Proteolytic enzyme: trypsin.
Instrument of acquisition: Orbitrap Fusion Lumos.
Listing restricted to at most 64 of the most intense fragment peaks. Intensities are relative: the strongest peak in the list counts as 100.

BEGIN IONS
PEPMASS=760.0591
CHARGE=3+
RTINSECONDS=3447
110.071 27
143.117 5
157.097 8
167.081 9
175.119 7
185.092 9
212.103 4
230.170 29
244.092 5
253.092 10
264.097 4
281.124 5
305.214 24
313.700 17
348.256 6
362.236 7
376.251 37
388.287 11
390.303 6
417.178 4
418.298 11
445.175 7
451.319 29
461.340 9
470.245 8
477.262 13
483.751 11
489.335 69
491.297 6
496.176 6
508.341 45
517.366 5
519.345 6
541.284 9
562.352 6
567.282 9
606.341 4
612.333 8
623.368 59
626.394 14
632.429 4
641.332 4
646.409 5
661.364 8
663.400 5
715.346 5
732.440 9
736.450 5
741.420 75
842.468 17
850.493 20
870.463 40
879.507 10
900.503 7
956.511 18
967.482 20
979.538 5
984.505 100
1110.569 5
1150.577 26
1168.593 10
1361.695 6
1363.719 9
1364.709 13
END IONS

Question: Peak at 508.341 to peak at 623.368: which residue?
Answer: gap=115.027; residue=asparagine (N) with deamidation; residue mass=115.027

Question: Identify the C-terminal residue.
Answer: Lysine (K).

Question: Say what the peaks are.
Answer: 451.319 y1 +K[+304.2071]; 508.341 y2 +G; 623.368 y3 +N[+0.9840]; 736.450 y4 +I; 850.493 y6 +GG; 979.538 y7 +E; 1110.569 y8 +M; 376.251 b1 +[+304.2071]-A; 489.335 b2 +I; 626.394 b3 +H; 313.700 b3^2+; 741.420 b4 +D; 870.463 b5 +E; 984.505 b6 +N; 541.284 b7^2+ +P; 1168.593 b8 +S; 606.341 y3-NH3; 967.482 b6-NH3; 483.751 b6-H2O^2+; 1150.577 b8-H2O; 348.256 a1; 461.340 a2; 842.468 a5; 956.511 a6; 157.097 internal-PS-CO; 167.081 internal-PS-H2O; 185.092 internal-PS; 212.103 internal-NP; 244.092 internal-EN; 253.092 internal-HD; 445.175 internal-PSME; 496.176 internal-HDEN; 110.071 imm. H; 305.214 intact tag

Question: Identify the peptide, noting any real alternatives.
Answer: [+304.2071]-AIHDENPSMEGGIN[+0.9840]GK[+304.2071] (prob. 0.99)